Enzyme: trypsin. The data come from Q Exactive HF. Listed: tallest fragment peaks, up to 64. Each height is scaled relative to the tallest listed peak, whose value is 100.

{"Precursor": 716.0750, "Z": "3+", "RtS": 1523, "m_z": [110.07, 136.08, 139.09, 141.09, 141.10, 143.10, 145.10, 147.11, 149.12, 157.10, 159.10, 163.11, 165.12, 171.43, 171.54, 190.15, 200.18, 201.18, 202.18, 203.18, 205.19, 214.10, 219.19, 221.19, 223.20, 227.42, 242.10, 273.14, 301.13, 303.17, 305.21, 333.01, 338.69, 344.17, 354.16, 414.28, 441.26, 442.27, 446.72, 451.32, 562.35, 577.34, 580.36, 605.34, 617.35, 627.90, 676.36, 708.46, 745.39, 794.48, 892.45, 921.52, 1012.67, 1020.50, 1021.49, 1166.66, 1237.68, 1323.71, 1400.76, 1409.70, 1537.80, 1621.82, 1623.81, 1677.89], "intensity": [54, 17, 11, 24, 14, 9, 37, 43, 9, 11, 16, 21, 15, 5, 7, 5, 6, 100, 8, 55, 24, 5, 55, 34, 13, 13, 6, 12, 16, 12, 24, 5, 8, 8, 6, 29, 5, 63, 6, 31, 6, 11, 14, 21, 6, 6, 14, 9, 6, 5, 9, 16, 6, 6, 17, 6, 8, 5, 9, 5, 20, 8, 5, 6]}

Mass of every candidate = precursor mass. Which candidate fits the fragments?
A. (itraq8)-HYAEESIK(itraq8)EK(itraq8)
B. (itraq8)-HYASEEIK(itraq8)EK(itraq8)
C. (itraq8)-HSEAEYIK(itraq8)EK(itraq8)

B fits best. Matched b and y ions by option: 9 for A, 12 for B and 5 for C.

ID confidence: high, 99%
Assigned peaks: 451.32 y1 | 580.36 y2 | 1012.67 y3 | 627.90 y5 2+ | 442.27 b1 | 605.34 b2 | 303.17 b2 2+ | 676.36 b3 | 338.69 b3 2+ | 892.45 b5 | 446.72 b5 2+ | 1021.49 b6 | 562.35 y2-H2O | 745.39 b4-H2O | 1677.89 b9-H2O | 414.28 a1 | 577.34 a2 | 110.07 imm. H | 136.08 imm. Y